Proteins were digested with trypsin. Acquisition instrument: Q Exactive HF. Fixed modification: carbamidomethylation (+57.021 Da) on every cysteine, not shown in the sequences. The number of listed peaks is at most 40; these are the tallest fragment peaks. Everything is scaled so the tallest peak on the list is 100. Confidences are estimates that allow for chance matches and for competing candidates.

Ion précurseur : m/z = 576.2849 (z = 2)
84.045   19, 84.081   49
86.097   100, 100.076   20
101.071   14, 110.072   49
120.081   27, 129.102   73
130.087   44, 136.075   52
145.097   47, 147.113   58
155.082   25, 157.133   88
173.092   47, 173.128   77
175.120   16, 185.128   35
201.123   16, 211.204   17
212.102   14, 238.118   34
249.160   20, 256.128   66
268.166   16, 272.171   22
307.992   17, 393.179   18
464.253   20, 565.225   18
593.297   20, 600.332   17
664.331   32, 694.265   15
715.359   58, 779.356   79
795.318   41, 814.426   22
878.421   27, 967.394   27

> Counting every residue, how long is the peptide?
Its length is 11 residues.

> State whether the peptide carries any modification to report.
Affirmative: oxidation on M9.

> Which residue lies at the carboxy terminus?
Lysine [K].

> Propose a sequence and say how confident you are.
ATTVDAEGM(+15.99)IK (99%)

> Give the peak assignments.
immonium E-H2O = 84.05, immonium K-NH3 = 84.08, immonium L/I = 86.10, y1-H2O = 129.10, y1-NH3 = 130.09, a2 = 145.10, y1 = 147.11, b2-H2O = 155.08, b2 = 173.09, b3-H2O = 256.13, y4 = 464.25, y5 = 593.30, y6-CH4SO = 600.33, y6 = 664.33, y7-CH4SO = 715.36, y7 = 779.36, y8-CH4SO = 814.43, y8 = 878.42

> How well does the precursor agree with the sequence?
We calculate m/z 576.2843, so the error is +1.1 ppm.

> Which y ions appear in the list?
y1, y4, y5, y6, y7 and y8.